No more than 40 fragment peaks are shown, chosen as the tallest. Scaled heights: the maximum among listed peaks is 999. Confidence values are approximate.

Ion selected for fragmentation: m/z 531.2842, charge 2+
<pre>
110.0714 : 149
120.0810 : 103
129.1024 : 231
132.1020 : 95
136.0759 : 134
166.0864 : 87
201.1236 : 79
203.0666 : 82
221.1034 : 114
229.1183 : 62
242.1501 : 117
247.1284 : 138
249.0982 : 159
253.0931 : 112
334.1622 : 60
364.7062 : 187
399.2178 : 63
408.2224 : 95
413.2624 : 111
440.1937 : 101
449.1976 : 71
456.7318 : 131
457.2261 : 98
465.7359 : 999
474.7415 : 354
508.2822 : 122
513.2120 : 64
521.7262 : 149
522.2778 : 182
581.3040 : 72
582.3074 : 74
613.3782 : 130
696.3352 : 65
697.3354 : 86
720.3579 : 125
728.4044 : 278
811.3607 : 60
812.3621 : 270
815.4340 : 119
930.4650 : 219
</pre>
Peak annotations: y1 at 132.1020, y2 at 247.1284, y3 at 334.1622, b3 at 413.2624, b5 at 613.3782, b6 at 728.4044, b6++ at 364.7062, b7 at 815.4340, b7++ at 408.2224, b8 at 930.4650, b8++ at 465.7359, y2-H2O at 229.1183, b7-H2O++ at 399.2178, b8-H2O++ at 456.7318, b8-NH3++ at 457.2261, precursor-H2O++ at 522.2778, internal-SL at 201.1236, internal-DS at 203.0666
First choice: RQKSLDSDL
Confidence: secure
Close rivals: none
Modified residues: none
Chemical formula: C43H76N14O17
Monoisotopic mass: 1060.5513 Da
Precursor error: +2.4 ppm
Intensity explained: 53%
Bonds covered: 5 of 8
Protein: ARF GTPase-activating protein GIT2 (GIT2, Q14161)
Residues: 412-420
Species: Homo sapiens
Residues whose order the peaks leave open: R1-K3, S4-L5

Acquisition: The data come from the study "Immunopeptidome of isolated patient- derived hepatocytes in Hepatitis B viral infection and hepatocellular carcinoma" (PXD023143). Sampled organism(s): Homo sapiens. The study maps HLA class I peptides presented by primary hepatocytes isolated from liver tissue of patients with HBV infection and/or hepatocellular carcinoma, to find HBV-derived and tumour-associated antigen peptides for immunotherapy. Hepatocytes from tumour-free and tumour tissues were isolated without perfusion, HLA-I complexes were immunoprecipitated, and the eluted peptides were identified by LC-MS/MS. Was there a digestion step? No, the peptides were measured without protease treatment. These are HCD spectra acquired on Orbitrap Fusion Lumos.